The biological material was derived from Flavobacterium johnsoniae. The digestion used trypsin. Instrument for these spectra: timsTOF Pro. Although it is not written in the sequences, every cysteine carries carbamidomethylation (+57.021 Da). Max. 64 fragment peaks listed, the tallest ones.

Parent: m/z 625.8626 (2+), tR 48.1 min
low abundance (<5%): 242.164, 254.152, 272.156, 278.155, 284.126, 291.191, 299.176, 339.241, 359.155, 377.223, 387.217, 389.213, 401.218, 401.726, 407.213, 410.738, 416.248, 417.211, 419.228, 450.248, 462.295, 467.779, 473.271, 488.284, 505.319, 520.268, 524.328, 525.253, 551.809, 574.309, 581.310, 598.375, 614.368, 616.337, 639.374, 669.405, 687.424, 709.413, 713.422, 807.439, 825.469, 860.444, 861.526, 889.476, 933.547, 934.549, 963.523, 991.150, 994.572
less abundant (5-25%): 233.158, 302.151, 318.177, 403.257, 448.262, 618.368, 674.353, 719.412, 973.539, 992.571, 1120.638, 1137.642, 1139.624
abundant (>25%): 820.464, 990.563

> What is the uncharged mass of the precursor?
1249.711 Da, which is the difference m/z − 1.00728 multiplied by 2.

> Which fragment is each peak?
  278.155 y2 +MK
  377.223 y3 +V
  448.262 y4 +A
  618.368 y6 +GL
  719.412 y7 +T
  820.464 y8 +T
  410.738 y8++
  933.547 y9 +I
  990.563 y10 +G
  1137.642 y11 +F
  401.726 y8-H2O++
  973.539 y10-NH3
  419.228 int. FGIT

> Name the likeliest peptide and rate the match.
IFGITTGLAVMK
Reliability: 0.99

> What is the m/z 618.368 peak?
m/z 618.368 represents y6, namely the last 6 residues (GLAVMK), charge 1+.

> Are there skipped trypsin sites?
Missed sites: 0.

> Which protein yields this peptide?
N-acetylglutamate synthase, GNAT family (SAMN05444388_104144, A0A1M5MEA8), residues 112 to 123; the same sequence is also encoded elsewhere (other genes: 1).

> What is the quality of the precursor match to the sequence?
By calculation the m/z is 625.8625, which means an error of +0.2 ppm.